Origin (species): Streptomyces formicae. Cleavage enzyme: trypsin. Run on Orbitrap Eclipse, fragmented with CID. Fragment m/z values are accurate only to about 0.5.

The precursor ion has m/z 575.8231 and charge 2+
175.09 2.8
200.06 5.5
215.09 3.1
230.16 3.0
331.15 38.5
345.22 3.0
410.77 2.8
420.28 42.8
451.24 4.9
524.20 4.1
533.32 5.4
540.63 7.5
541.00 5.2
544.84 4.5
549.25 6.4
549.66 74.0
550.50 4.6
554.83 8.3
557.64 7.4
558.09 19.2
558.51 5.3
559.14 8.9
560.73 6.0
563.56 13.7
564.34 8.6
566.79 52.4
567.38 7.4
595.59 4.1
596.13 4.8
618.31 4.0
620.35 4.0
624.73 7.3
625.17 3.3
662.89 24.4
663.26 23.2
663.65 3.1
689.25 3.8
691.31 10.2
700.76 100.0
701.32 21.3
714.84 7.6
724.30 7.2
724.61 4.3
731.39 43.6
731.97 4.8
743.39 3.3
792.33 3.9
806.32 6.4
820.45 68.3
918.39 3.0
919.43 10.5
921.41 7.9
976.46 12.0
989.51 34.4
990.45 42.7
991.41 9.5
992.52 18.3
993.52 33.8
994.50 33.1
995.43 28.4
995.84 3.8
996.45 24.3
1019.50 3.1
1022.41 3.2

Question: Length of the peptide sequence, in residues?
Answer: Number of residues: 8.

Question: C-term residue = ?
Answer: That is arginine (R).

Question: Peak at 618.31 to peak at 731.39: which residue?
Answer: Peak-to-peak difference 113.08; matches leucine or isoleucine (L/I), residue mass 113.08.

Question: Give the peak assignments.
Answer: {"175.09": "y1+", "215.09": "y2-NH3+", "331.15": "y3+", "420.28": "b1+", "533.32": "b2+", "566.79": "p-H2O++", "618.31": "y6+", "620.35": "b3+", "691.31": "b4+", "731.39": "y7+", "820.45": "b5+", "919.43": "b6+", "976.46": "b7+"}

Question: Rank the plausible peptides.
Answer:
- [TMTpro]-DLSAEVGR: almost certain

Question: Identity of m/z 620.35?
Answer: It is b3+ at m/z 620.35: the first 3 residues (DLS), charge 1+.

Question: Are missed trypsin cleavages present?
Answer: It has none.

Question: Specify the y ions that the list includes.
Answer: y1, y3, y6 and y7.